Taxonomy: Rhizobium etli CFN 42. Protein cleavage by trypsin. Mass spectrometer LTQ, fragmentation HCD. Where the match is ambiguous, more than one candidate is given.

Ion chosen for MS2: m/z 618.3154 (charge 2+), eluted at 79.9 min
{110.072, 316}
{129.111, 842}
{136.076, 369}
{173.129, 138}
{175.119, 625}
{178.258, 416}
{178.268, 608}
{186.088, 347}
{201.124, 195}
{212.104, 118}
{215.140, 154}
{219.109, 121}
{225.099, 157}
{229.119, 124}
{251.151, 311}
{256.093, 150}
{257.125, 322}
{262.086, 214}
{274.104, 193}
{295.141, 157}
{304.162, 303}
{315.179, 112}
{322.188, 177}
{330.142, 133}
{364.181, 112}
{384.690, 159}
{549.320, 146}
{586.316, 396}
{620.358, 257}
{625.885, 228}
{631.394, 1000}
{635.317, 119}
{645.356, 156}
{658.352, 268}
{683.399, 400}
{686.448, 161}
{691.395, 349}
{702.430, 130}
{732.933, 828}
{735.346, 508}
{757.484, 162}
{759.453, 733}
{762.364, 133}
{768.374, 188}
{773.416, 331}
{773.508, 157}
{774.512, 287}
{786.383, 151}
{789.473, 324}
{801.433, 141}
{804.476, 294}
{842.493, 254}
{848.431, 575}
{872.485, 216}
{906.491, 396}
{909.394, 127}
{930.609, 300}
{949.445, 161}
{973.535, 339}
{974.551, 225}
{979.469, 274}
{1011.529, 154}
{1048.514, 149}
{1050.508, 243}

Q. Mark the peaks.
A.
175.12,y1
322.19,y2
631.39,y5
702.43,y6
759.45,y7
906.49,y8
330.14,b4
842.49,y8-CH4SO
586.32,precursor-CH4SO²⁺

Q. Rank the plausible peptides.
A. SGGQM[+15.9949]GAPIVFR
Reliability: 99%
Other candidates: none found

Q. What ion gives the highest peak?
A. The identity of the m/z 631.394 peak is y5: the last 5 residues (PIVFR), charge 1+.